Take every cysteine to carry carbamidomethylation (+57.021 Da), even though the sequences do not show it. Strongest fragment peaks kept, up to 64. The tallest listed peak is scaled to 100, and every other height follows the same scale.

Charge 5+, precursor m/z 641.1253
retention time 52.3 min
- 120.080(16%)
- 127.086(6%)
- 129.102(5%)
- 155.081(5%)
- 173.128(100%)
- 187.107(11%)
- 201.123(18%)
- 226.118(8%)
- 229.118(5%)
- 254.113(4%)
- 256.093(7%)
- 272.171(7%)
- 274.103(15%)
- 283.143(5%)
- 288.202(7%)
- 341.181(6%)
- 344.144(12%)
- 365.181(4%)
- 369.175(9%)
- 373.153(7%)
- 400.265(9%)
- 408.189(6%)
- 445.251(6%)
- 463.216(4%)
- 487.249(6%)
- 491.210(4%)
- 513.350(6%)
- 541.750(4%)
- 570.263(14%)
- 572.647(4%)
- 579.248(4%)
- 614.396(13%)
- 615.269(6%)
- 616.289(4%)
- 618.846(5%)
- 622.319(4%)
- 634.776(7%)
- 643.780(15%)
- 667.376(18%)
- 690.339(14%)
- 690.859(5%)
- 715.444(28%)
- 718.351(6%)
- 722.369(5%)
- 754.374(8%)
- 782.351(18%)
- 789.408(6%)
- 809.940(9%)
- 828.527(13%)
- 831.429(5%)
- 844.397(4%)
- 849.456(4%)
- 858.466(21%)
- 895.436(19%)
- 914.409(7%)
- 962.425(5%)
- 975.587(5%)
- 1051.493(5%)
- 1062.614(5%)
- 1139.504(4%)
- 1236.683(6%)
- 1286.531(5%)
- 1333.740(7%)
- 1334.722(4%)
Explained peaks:
  272.171 y2 +PR
  400.265 y3 +K
  513.350 y4 +L
  614.396 y5 +T
  715.444 y6 +T
  828.527 y7 +L
  975.587 y8 +F
  1236.683 y11 +SSS
  618.846 y11^2+
  1333.740 y12 +P
  667.376 y12^2+
  445.251 y12^3+
  809.940 y15^2+ +PST
  858.466 y16^2+ +P
  572.647 y16^3+
  201.123 b2 +SI
  849.456 y16-H2O^2+
  173.128 a2
  127.086 internal-GP-CO
  155.081 internal-GP
  226.118 internal-PQ
  373.153 internal-PQM[Oxidation]
  120.080 immonium F
Top candidate: SIGPAESHPHTPQM[Oxidation]PPSTPSSSFLTTLKPR, very likely
Chemical formula: C140H221N39O45S; Monoisotopic mass: 3200.5924 Da; Error: -0.7 ppm; Explained intensity: 52%; From protein: Gamma-interferon-inducible protein 16 (IFI16, Q16666); Order taken from the database: S1-I2, G3-M14, P16-T18, P29-R30

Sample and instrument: Organism: Homo sapiens. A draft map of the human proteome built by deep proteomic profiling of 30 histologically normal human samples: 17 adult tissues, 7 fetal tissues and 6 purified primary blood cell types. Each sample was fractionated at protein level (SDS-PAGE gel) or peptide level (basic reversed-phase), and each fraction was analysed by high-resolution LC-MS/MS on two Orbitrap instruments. Fragmentation: HCD.